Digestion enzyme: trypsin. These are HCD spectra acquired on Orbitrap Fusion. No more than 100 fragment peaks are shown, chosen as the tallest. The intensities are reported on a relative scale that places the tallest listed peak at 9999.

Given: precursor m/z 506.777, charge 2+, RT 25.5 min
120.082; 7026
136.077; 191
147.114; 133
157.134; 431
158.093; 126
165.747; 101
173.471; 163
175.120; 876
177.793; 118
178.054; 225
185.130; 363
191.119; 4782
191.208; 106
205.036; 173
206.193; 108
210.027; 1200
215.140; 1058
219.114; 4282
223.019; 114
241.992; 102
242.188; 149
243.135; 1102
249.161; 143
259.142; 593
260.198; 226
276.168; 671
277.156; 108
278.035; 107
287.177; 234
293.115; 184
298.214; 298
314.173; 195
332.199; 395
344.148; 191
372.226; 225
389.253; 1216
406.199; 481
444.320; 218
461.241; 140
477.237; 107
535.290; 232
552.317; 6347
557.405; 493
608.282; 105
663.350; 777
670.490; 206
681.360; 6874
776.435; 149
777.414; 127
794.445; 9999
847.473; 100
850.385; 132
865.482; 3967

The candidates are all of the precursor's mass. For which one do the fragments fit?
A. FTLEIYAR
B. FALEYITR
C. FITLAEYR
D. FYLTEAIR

Answer: B (FALEYITR).

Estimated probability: 99%
Peaks accounted for:
y(1)	175.12
y(2)	276.17
y(3)	389.25
y(4)	552.32
y(5)	681.36
y(6)	794.45
y(7)	865.48
b(2)	219.11
b(3)	332.20
b(4)	461.24
y(1)-NH3	158.09
y(2)-NH3	259.14
y(3)-NH3	372.23
y(4)-NH3	535.29
y(5)-H2O	663.35
y(6)-H2O	776.44
y(6)-NH3	777.41
y(7)-H2O	847.47
a(2)	191.12
internal AL-CO	157.13
internal AL	185.13
internal IT	215.14
internal LE	243.14
internal YI-CO	249.16
internal YI	277.16
internal EY	293.12
internal ALE	314.17
internal LEY	406.20
internal ALEY	477.24
imm F	120.08
imm Y	136.08